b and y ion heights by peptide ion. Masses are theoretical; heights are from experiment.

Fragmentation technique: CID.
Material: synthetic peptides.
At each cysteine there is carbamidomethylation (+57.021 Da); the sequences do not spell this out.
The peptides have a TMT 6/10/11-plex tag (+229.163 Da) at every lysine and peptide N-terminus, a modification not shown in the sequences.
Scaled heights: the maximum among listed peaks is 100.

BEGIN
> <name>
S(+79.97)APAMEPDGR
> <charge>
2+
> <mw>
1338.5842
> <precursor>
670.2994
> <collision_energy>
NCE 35
peak, m/z, интенсивность, отнесение
1, 232.1404, 100, y(2)
2, 347.1674, 2, y(3)
3, 388.1738, 4, y(7)²⁺
4, 397.1686, 32, b(1)
5, 436.7002, 2, y(8)²⁺
6, 444.2201, 74, y(4)
7, 468.2057, 13, b(2)
8, 472.2187, 2, y(9)²⁺
9, 565.2584, 1, b(3)
10, 573.2627, 17, y(5)
11, 636.2955, 14, b(4)
12, 704.3032, 9, y(6)
13, 767.3361, 23, b(5)
14, 775.3403, 4, y(7)
15, 872.3931, 81, y(8)
16, 896.3787, 75, b(6)
17, 943.4302, 55, y(9)
18, 993.4314, 4, b(7)
19, 1108.4584, 71, b(8)
20, 1165.4799, 4, b(9)
END

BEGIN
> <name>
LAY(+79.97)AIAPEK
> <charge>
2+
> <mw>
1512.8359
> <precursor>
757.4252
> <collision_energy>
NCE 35
peak, m/z, интенсивность, отнесение
1, 343.2543, 18, b(1)
2, 376.2757, 26, y(1)
3, 414.2914, 12, b(2)
4, 505.3183, 4, y(2)
5, 602.3711, 100, y(3)
6, 657.3210, 14, b(3)
7, 673.4082, 45, y(4)
8, 728.3582, 21, b(4)
9, 786.4922, 12, y(5)
10, 841.4422, 42, b(5)
11, 857.5294, 12, y(6)
12, 912.4793, 80, b(6)
13, 1009.5321, 2, b(7)
14, 1100.5591, 7, y(7)
15, 1138.5747, 10, b(8)
16, 1171.5962, 21, y(8)
END

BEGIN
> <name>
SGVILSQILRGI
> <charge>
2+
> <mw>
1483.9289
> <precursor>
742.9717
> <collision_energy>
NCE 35
peak, m/z, интенсивность, отнесение
1, 317.2022, 8, b(1)
2, 345.2245, 5, y(3)
3, 350.2292, 3, y(6)²⁺
4, 374.2237, 16, b(2)
5, 458.3085, 6, y(4)
6, 473.2921, 42, b(3)
7, 556.3635, 5, y(10)²⁺
8, 571.3926, 4, y(5)
9, 584.8743, 10, y(11)²⁺
10, 586.3762, 67, b(4)
11, 648.9137, 100, b(10)²⁺
12, 677.4244, 39, b(11)²⁺
13, 699.4603, 54, b(5)
14, 786.4922, 51, b(6)
15, 899.5673, 46, y(8)
16, 914.5508, 35, b(7)
17, 1012.6514, 40, y(9)
18, 1027.6349, 26, b(8)
19, 1111.7197, 11, y(10)
20, 1140.7190, 13, b(9)
21, 1168.7412, 21, y(11)
END

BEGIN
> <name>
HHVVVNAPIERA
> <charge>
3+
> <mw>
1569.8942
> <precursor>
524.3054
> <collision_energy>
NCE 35
peak, m/z, интенсивность, отнесение
1, 246.1561, 2, y(2)
2, 252.6477, 22, b(2)²⁺
3, 293.1714, 11, y(5)²⁺
4, 302.1819, 52, b(3)²⁺
5, 328.6899, 1, y(6)²⁺
6, 351.7161, 49, b(4)²⁺
7, 367.2291, 12, b(1)
8, 375.1987, 3, y(3)
9, 385.7114, 1, y(7)²⁺
10, 401.2503, 27, b(5)²⁺
11, 435.2456, 4, y(8)²⁺
12, 458.2717, 32, b(6)²⁺
13, 484.7798, 16, y(9)²⁺
14, 488.2827, 5, y(4)
15, 493.7903, 100, b(7)²⁺
16, 504.2880, 31, b(2)
17, 534.3140, 1, y(10)²⁺
18, 585.3355, 67, y(5)
19, 602.8435, 3, y(11)²⁺
20, 603.3564, 17, b(3)
21, 656.3726, 16, y(6)
22, 663.3800, 2, b(10)²⁺
23, 702.4249, 7, b(4)
24, 770.4155, 37, y(7)
25, 801.4933, 3, b(5)
26, 869.4839, 26, y(8)
27, 968.5524, 19, y(9)
28, 986.5733, 3, b(7)
END

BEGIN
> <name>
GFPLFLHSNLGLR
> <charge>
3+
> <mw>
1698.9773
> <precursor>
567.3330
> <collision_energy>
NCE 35
peak, m/z, интенсивность, отнесение
1, 175.1190, 2, y(1)
2, 287.1917, 1, b(1)
3, 288.2030, 1, y(2)
4, 345.2245, 6, y(3)
5, 398.7249, 57, y(7)²⁺
6, 434.2601, 18, b(2)
7, 455.2669, 13, y(8)²⁺
8, 458.3085, 7, y(4)
9, 521.3078, 30, b(7)²⁺
10, 528.8011, 11, y(9)²⁺
11, 531.3129, 1, b(3)
12, 572.3515, 13, y(5)
13, 621.8453, 7, b(9)²⁺
14, 633.8695, 2, y(11)²⁺
15, 644.3969, 56, b(4)
16, 659.3835, 100, y(6)
17, 678.3873, 10, b(10)²⁺
18, 707.4037, 14, y(12)²⁺
19, 763.4401, 15, b(12)²⁺
20, 791.4653, 68, b(5)
21, 796.4424, 68, y(7)
22, 904.5494, 65, b(6)
23, 909.5265, 12, y(8)
24, 1056.5948, 4, y(9)
END